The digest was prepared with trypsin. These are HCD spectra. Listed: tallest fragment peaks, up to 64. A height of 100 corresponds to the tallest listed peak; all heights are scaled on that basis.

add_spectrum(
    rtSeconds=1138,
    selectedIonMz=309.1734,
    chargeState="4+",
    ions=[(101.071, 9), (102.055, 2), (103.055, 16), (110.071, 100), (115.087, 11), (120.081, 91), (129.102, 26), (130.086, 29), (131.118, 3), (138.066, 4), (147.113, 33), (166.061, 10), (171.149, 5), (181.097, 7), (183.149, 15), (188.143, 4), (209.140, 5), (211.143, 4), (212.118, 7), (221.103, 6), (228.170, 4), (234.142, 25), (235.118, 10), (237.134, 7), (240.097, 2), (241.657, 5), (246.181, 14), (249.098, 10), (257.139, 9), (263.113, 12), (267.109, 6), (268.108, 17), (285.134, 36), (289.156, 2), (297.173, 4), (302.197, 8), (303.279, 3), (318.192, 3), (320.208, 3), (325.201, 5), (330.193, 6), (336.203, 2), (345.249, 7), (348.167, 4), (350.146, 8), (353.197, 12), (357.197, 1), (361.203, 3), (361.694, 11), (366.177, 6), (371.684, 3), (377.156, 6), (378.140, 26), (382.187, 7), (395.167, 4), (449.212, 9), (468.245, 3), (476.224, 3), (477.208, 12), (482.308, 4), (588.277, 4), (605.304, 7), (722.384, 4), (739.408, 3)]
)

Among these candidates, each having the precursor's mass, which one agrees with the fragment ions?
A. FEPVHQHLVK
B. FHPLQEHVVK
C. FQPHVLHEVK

Result: B, FHPLQEHVVK.

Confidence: 99%
Peak identities: 101.071 is Imm-Q; 102.055 is Imm-E; 110.071 is Imm-H; 120.081 is Imm-F; 129.102 is y1-H2O; 130.086 is y1-NH3; 147.113 is y1; 183.149 is internal-PL-CO; 209.140 is internal-HV-CO; 211.143 is internal-PL; 228.170 is y2-H2O; 235.118 is internal-HP; 237.134 is internal-HV; 241.657 is y4²⁺; 246.181 is y2; 249.098 is internal-EH-H2O; 257.139 is a2; 267.109 is internal-EH; 285.134 is b2; 297.173 is y5-H2O²⁺; 336.203 is internal-HVV; 345.249 is y3; 348.167 is internal-EHV-H2O; 361.203 is y6-H2O²⁺; 361.694 is y6-NH3²⁺; 366.177 is internal-EHV; 377.156 is internal-QEH-H2O; 382.187 is b3; 395.167 is internal-QEH; 468.245 is internal-PLQE; 482.308 is y4; 605.304 is internal-PLQEH; 722.384 is y6-NH3; 739.408 is y6